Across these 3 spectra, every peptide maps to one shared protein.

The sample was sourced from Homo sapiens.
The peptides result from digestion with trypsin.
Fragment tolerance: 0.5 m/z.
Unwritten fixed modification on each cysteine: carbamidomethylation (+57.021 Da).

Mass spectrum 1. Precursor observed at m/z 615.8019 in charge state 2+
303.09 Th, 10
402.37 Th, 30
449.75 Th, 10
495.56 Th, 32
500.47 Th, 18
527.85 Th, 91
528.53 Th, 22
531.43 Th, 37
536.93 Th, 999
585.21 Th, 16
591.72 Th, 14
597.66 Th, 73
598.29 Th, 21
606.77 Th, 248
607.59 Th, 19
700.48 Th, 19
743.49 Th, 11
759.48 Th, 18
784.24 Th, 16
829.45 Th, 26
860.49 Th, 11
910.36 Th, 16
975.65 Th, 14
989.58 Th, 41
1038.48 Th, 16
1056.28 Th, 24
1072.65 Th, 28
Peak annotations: y3 402.37, y4 531.43, y9 1072.65, y9++ 536.93, b8 829.45, y9-H2O++ 527.85, p-H2O++ 606.77
Possible identities:
#1 GTPDTDLEVQR: 0.99

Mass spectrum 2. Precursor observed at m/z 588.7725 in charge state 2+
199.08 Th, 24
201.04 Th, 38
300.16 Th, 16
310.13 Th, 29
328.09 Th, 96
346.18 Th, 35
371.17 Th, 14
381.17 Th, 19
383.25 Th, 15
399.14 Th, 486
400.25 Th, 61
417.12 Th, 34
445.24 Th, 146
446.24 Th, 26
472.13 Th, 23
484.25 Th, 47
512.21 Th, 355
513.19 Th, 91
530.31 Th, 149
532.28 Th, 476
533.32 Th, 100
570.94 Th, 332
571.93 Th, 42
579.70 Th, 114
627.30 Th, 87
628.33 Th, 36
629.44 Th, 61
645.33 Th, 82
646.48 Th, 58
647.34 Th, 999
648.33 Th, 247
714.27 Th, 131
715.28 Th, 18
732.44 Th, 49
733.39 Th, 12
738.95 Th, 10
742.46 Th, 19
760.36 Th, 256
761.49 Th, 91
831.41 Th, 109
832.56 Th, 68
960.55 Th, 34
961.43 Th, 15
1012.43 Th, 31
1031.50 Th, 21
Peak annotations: y4 445.24, y5 532.28, y6 647.34, y7 760.36, y8 831.41, y9 960.55, b3 346.18, b4 417.12, b5 530.31, b6 645.33, b7 732.44, y6-H2O 629.44, b2-H2O 199.08, b3-H2O 328.09, b4-H2O 399.14, b5-H2O 512.21, b6-H2O 627.30, b7-H2O 714.27, b10-H2O 1012.43, p-H2O++ 579.70, b4-H2O isotope 400.25, y4 isotope 446.24, b5-H2O isotope 513.19, y5 isotope 533.32, b6-H2O isotope 628.33, y6 isotope 648.33, b7 isotope 733.39, y7 isotope 761.49, y8 isotope 832.56, y9 isotope 961.43
Possible identities:
#1 ESEALDSPNSK: 0.99

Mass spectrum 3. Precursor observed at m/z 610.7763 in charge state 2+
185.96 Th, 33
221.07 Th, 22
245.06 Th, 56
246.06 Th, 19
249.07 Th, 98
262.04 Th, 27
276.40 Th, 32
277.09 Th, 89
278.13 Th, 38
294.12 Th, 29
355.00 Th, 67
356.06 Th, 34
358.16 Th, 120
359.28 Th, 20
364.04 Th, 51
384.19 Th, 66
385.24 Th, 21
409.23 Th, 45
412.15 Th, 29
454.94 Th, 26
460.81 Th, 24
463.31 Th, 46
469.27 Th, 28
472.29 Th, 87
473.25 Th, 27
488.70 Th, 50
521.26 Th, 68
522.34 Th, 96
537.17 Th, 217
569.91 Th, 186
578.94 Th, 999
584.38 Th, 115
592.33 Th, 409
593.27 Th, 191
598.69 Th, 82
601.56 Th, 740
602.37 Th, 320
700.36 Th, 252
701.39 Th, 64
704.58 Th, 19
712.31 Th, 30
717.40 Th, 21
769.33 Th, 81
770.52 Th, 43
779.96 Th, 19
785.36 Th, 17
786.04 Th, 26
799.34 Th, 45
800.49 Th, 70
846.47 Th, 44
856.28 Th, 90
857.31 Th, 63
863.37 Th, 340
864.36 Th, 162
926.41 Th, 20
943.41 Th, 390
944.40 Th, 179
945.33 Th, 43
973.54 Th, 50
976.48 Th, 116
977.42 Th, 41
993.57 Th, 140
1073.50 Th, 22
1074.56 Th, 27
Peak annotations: y2 262.04, y3 409.23, y4 537.17, y5 700.36, y6 863.37, y7 976.48, y7++ 488.70, y8 1073.50, b2 245.06, b3 358.16, b4 521.26, p-H2O++ 601.56, b3 isotope 359.28, y5 isotope 701.39, y6 isotope 864.36, y7 isotope 977.42
Possible identities:
#1 M[Oxidation]PIYYQM[Oxidation]SR: 0.99

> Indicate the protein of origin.
Ataxin-1-like (ATXN1L, P0C7T5).

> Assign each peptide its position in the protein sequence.
MPIYYQMSR (227-235), ESEALDSPNSK (283-293), GTPDTDLEVQR (329-339).

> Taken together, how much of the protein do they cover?
Residue count: 31 covered of 689 total (4%).